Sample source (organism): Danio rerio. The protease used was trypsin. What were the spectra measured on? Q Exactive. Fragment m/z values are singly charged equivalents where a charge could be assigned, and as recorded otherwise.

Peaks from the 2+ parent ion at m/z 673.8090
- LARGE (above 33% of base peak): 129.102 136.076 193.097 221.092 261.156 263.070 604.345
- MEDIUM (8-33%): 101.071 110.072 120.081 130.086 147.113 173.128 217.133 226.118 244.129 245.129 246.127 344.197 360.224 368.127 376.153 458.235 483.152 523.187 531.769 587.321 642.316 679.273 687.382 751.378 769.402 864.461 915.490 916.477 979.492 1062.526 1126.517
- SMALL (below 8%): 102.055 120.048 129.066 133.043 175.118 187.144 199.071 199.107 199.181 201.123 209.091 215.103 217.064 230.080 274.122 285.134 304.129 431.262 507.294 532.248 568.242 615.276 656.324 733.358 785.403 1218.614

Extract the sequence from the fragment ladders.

Precursor m/z = 673.8090, charge = 2+, neutral mass = 1345.603 Da.

y series from the C-terminal end, starting value H2O + H+ (19.018):
y1 147.113: +128.095 = K
y2 261.156: +114.043 = N
y3 360.224: +99.068 = V
y4 507.294: +147.070 = F
y5 604.345: +97.051 = P
y6 751.378: +147.033 = M(+15.99)
y7 864.461: +113.083 = L/I
y8 979.492: +115.031 = D
y9 1126.517: +147.025 = M(+15.99)
MH+ minus the last y ion: 220.09 = a gap that fits G + Y (order open)

With a proton (1.007) as the starting point, the b ladder from the N-terminus reads:
b2 221.092: +220.085 = a gap that fits G + Y (order open)
b3 368.127: +147.035 = M(+15.99)
b4 483.152: +115.025 = D

So far the sequence reads [220.085 Da]M(+15.99)DLM(+15.99)PFVNK, with masses in place of the unread parts. L stands for leucine or isoleucine, which have the same mass.

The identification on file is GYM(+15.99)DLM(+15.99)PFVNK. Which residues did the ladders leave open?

220.085 Da is GY, whose residues add up to 220.085.
Its calculated mass is 1345.605 Da, and the precursor gives 1345.603.

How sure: near certain
Peak assignments:
y5	604.345
a2	193.097
y2	261.156
Y immonium	136.076
y1-18	129.102
b2	221.092
internal M(+15.99)D	263.070
y1	147.113
y6	751.378
y8	979.492
y3	360.224
internal PF	245.129
internal M(+15.99)DL	376.153
y9-64	1062.526
y6-64	687.382
y1-17	130.086
b3	368.127
y8-64	915.490
F immonium	120.081
y2-17	244.129
internal PFV	344.197
internal M(+15.99)DLM(+15.99)	523.187
internal PF-28	217.133
y5-17	587.321
y7	864.461
y9	1126.517
b6-64	679.273
b4	483.152
b3-64	304.129
y4	507.294